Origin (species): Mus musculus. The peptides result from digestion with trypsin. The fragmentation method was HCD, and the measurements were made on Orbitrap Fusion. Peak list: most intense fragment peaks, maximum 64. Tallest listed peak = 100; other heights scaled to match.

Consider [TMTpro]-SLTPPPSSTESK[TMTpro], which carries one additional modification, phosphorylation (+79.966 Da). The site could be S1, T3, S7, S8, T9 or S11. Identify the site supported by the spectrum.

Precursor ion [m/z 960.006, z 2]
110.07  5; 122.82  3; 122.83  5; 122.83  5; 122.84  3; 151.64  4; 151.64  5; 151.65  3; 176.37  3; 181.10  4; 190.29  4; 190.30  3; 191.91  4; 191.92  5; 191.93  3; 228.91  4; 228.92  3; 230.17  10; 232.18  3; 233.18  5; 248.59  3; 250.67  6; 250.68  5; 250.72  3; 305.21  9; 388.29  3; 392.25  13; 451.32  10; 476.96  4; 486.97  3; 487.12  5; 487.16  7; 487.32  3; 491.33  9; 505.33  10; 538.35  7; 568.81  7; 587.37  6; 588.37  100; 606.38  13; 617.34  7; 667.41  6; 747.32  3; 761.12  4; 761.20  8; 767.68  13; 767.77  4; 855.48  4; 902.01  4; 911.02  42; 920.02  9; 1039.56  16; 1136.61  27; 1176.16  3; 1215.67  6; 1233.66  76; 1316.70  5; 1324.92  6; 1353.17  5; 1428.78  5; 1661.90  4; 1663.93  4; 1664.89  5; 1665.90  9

Ion(s) b1 at 392.25 and b2 at 505.33: match for T3, no match for S1. Fits T3, not S7: y7 at 1039.56, y8 at 1136.61 and y9 at 1233.66. The observation of y7 at 1039.56, y8 at 1136.61 and y9 at 1233.66 is consistent with T3 and inconsistent with S8. It is on T3, making the peptide [TMTpro]-SLT[Phospho]PPPSSTESK[TMTpro].

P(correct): 99%
Peaks accounted for: 305.21 [whole tag]; 392.25 [b1]; 451.32 [y1]; 487.32 [b2-H2O]; 505.33 [b2]; 538.35 [y2]; 568.81 [y8^2+]; 588.37 [b3-H3PO4]; 617.34 [y9^2+]; 855.48 [y5]; 911.02 [parent-H3PO4^2+]; 1039.56 [y7]; 1136.61 [y8]; 1233.66 [y9]; 1316.70 [y10-H3PO4]